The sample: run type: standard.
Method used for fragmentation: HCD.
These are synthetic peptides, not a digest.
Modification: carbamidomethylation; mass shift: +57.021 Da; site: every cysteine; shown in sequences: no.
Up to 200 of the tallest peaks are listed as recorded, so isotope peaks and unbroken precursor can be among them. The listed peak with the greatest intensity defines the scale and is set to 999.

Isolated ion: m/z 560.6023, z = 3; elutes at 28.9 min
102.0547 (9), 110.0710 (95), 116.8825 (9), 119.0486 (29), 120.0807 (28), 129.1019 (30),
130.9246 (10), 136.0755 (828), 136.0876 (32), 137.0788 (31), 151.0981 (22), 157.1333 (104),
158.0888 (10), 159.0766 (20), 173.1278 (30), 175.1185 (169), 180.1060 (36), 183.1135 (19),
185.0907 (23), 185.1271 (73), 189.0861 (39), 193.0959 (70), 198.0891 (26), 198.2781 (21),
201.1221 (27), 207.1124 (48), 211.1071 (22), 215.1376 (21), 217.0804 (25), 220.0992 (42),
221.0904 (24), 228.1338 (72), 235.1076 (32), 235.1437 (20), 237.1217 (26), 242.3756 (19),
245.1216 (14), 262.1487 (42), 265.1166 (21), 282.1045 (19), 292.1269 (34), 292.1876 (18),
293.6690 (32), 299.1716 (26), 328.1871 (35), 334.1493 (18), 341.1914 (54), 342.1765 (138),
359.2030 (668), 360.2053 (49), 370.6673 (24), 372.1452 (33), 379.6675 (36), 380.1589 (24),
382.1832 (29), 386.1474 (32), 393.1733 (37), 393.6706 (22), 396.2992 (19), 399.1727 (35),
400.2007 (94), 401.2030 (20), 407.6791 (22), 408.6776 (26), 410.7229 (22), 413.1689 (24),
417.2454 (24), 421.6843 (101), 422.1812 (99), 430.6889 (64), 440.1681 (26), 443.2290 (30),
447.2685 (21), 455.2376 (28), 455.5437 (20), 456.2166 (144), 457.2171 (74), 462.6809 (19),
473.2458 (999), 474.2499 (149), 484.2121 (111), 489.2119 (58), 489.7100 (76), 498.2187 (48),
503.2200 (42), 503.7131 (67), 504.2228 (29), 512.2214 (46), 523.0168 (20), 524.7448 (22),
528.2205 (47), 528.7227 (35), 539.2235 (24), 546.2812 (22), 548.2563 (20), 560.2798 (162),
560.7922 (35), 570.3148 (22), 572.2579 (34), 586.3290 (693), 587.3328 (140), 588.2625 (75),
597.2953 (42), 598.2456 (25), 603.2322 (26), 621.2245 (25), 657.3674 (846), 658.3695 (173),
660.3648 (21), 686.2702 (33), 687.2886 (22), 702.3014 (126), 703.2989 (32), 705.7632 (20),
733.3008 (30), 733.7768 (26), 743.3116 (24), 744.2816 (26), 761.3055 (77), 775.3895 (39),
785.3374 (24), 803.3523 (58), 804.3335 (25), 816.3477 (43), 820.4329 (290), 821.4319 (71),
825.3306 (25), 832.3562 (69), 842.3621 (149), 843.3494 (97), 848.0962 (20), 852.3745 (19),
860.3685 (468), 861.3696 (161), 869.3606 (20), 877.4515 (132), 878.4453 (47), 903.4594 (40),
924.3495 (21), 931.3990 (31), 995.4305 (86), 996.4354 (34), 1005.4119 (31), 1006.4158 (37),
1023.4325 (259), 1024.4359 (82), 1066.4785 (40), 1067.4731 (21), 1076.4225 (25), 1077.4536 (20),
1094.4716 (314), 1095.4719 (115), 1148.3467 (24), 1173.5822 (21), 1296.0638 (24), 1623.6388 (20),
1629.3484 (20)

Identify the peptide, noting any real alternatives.
VYHGMNTGYAINPSR
Confidence: 0.99

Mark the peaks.
H immonium = 110.0710 | Y immonium = 136.0755 | Y immonium isotope = 137.0788 | int AI-CO = 157.1333 | int TG = 159.0766 | y1+ = 175.1185 | y3++ = 180.1060 | int PS = 185.0907 | int AI = 185.1271 | int GY-CO = 193.0959 | int YA-CO = 207.1124 | int GY = 221.0904 | int IN = 228.1338 | int YA = 235.1076 | a2+ = 235.1437 | y2-NH3+ = 245.1216 | y2+ = 262.1487 | int GYA = 292.1269 | y5++ = 293.6690 | int AIN = 299.1716 | y3-H2O+ = 341.1914 | y3-NH3+ = 342.1765 | y3+ = 359.2030 | y3+ isotope = 360.2053 | b3-H2O+ = 382.1832 | b7-H2O++ = 393.1733 | b3+ = 400.2007 | b3+ isotope = 401.2030 | y7++ = 410.7229 | b8-H2O++ = 421.6843 | b8++ = 430.6889 | int HGMN = 440.1681 | y4-H2O+ = 455.2376 | y4-NH3+ = 456.2166 | y4-NH3+ isotope = 457.2171 | y4+ = 473.2458 | y4+ isotope = 474.2499 | b9-H2O++ = 503.2200 | b9-NH3++ = 503.7131 | b9++ = 512.2214 | b10-NH3++ = 539.2235 | y5+ = 586.3290 | y5+ isotope = 587.3328 | b5+ = 588.2625 | y6+ = 657.3674 | y6+ isotope = 658.3695 | b6+ = 702.3014 | b6+ isotope = 703.2989 | b7-H2O+ = 785.3374 | b7+ = 803.3523 | y7+ = 820.4329 | y7+ isotope = 821.4319 | b8-H2O+ = 842.3621 | b8-NH3+ = 843.3494 | b8+ = 860.3685 | b8+ isotope = 861.3696 | y8+ = 877.4515 | b9-NH3+ = 1006.4158 | b9+ = 1023.4325 | b9+ isotope = 1024.4359 | a10+ = 1066.4785 | a10+ isotope = 1067.4731 | b10-NH3+ = 1077.4536 | b10+ = 1094.4716 | b10+ isotope = 1095.4719

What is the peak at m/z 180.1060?
Assignment for m/z 180.1060: y3++, i.e. the last 3 residues (PSR), charge 2+.

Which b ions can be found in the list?
b3, b5, b6, b7, b8, b9 and b10.

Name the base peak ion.
Peak m/z 473.2458 -> y4+: the last 4 residues (NPSR), charge 1+.